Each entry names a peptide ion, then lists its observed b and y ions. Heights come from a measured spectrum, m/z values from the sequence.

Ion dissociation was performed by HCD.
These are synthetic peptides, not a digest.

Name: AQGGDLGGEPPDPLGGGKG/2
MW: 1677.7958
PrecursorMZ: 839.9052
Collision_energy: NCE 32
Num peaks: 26
200.103 113 b2
204.134 14 y2
257.124 26 b3
261.156 18 y3
314.146 7 b4
318.177 33 y4
375.199 111 y5
429.173 45 b5
447.738 14 y10^2+
488.283 15 y6
542.257 32 b6
585.336 480 y7
599.278 7 b7
656.300 20 b8
700.362 33 y8
785.342 84 b9
797.415 72 y9
894.468 999 y10
1023.511 23 y11
1080.532 65 y12
1094.475 6 b12
1137.553 187 y13
1250.638 41 y14
1365.664 17 y15
1422.686 5 y16
1479.707 46 y17

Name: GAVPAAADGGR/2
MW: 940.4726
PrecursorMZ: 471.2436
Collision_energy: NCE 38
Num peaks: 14
129.066 72 b2
175.119 85 y1
228.134 65 b3
232.140 16 y2
238.117 6 y5^2+
289.162 999 y3
309.154 6 y7^2+
357.680 340 y8^2+
404.189 510 y4
475.226 338 y5
546.263 754 y6
617.300 781 y7
714.353 789 y8
813.421 10 y9

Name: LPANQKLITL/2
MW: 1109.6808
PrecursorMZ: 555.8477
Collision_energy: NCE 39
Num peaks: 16
132.102 499 y1
211.144 445 b2
233.150 999 y2
282.181 127 b3
326.692 163 b6^2+
383.235 123 b7^2+
490.300 56 b9^2+
499.306 155 y9^2+
524.283 203 b5
587.413 135 y5
652.378 779 b6
715.471 65 y6
765.462 592 b7
829.514 82 y7
878.546 98 b8
900.551 107 y8